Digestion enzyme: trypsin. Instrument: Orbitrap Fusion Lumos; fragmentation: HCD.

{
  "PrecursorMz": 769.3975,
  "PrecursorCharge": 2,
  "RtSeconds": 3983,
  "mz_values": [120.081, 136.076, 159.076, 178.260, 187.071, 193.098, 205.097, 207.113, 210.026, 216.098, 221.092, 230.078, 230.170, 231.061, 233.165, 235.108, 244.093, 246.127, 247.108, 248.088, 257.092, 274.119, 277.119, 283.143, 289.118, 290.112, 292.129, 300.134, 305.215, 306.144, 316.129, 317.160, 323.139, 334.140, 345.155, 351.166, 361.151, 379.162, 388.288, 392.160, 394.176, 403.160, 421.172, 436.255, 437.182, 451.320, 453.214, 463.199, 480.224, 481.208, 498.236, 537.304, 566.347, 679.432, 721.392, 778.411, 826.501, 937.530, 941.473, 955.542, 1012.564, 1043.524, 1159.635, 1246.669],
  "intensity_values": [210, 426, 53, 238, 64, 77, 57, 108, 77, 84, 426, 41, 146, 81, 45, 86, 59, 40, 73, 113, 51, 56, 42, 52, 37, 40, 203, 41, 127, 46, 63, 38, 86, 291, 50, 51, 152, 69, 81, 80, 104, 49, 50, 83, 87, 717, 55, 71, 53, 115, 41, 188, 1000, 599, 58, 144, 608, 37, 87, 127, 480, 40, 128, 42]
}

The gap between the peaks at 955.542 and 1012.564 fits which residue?
The spacing of 57.022 matches glycine (G), whose residue mass is 57.021.

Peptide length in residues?
Peptide length = 11 residues.

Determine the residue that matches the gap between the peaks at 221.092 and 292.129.
The gap is 71.037, which matches alanine (A), residue mass 71.037.

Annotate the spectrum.
451.320 [y1 +K(+304.21)], 566.347 [y2 +D], 679.432 [y3 +I], 826.501 [y4 +F], 955.542 [y5 +E], 1012.564 [y6 +G], 1159.635 [y7 +F], 1246.669 [y8 +S], 221.092 [b2 +YG], 292.129 [b3 +A], 379.162 [b4 +S], 937.530 [y5-H2O], 274.119 [b3-H2O], 361.151 [b4-H2O], 193.098 [a2], 351.166 [a4], 159.076 [internal AS], 187.071 [internal GE], 205.097 [internal FG], 207.113 [internal SF-CO], 216.098 [internal GAS], 235.108 [internal SF], 277.119 [internal EF], 306.144 [internal ASF], 316.129 [internal FGE-H2O], 334.140 [internal FGE], 421.172 [internal SFGE], 481.208 [internal FGEF], 120.081 [imm. F], 136.076 [imm. Y], 305.215 [cleaved tag]

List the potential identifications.
* YGASFGEFIDK(+304.21)	0.99

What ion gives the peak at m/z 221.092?
m/z 221.092 = b2; the first 2 residues (YG), charge 1+.

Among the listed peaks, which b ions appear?
b2, b3 and b4.

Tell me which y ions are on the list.
y1, y2, y3, y4, y5, y6, y7 and y8.